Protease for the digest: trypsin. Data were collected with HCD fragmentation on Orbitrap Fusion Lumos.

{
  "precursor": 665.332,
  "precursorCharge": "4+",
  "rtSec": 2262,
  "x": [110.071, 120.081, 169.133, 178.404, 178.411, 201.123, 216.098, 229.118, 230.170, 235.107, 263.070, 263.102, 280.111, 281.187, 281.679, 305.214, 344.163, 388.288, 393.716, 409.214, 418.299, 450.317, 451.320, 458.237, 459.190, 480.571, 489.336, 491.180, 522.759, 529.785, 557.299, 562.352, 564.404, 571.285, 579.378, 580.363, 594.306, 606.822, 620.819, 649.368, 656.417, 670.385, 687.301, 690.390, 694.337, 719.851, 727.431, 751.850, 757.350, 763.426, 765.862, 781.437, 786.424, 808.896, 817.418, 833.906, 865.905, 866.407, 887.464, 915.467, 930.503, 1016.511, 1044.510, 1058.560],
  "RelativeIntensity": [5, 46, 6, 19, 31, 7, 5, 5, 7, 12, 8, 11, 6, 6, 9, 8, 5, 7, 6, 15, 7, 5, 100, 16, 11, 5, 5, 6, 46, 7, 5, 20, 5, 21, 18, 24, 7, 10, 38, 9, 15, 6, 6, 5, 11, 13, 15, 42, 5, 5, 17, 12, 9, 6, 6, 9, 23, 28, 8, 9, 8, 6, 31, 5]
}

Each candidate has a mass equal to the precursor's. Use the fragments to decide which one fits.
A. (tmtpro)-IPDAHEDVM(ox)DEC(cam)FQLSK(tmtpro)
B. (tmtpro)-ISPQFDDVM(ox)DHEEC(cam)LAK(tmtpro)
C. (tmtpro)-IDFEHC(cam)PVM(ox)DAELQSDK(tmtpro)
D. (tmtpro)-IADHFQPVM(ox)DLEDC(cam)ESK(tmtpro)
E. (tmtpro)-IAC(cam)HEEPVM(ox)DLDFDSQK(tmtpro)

The answer is (tmtpro)-IAC(cam)HEEPVM(ox)DLDFDSQK(tmtpro), option E. Number of matched b and y ions: 2 for A, 3 for B, 3 for C, 4 for D and 17 for E.

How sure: firm
Fragment matches:
451.320 → y1
120.081 → immonium F
522.759 → b6²⁺
751.850 → b10²⁺
620.819 → b8²⁺
1044.510 → b6
866.407 → b12²⁺ 13C
865.905 → b12²⁺
571.285 → b7²⁺
562.352 → y2-NH3
579.378 → y2
458.237 → b5²⁺
235.107 → int(DF-CO)
781.437 → y4
694.337 → b9²⁺
459.190 → int(PVM(ox)D)
263.102 → int(DF)
915.467 → b5
649.368 → b3
786.424 → b4
281.679 → y2-NH3²⁺
263.070 → int(M(ox)D)
305.214 → whole tag
201.123 → int(DL-CO)
418.299 → b1
393.716 → b4²⁺
687.301 → int(PVM(ox)DLD)
1016.511 → a6
491.180 → int(M(ox)DLD)
489.336 → b2
344.163 → int(PVM(ox))
110.071 → immonium H
763.426 → y4-H2O
229.118 → int(DL)
216.098 → int(SQ)